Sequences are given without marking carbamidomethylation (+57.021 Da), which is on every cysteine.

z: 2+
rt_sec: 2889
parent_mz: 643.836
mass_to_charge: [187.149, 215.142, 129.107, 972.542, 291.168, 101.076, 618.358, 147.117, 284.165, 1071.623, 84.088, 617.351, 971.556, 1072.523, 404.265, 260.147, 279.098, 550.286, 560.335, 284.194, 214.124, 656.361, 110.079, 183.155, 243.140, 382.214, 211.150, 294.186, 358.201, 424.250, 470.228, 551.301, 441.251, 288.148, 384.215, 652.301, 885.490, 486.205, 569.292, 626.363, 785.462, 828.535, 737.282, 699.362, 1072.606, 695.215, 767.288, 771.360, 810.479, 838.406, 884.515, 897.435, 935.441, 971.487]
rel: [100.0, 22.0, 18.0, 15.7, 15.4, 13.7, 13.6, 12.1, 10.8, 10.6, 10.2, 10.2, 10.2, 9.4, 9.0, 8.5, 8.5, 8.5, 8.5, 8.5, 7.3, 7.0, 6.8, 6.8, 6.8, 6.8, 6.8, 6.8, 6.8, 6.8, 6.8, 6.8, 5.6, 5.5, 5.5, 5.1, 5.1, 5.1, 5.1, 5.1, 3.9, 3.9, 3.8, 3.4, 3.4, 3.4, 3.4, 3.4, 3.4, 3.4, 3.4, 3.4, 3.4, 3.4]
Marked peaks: 147.117 = y1; 284.165 = y2; 656.361 = y6; 971.487 = y8; 1072.523 = y9; 215.142 = b2; 551.301 = y5-H2O; 384.215 = y7-H2O²⁺; 187.149 = a2
Peptide matches:
  TLTWESLATHK | 99%
Chemical formula: C58H91N15O18; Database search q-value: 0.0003; Residues the ladder does not order: T1-L2, W4-E5, S6-T9
Another precursor seems to contribute: TIVSGPIGGVIGSK (2+, m/z 642.88): 291.168 = y3; 560.335 = y6; 617.351 = y7; 884.515 = y10

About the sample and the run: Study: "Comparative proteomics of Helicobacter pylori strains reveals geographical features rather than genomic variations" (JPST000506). Experimental condition: organism: Helicobacter pylori. The sample was digested using trypsin.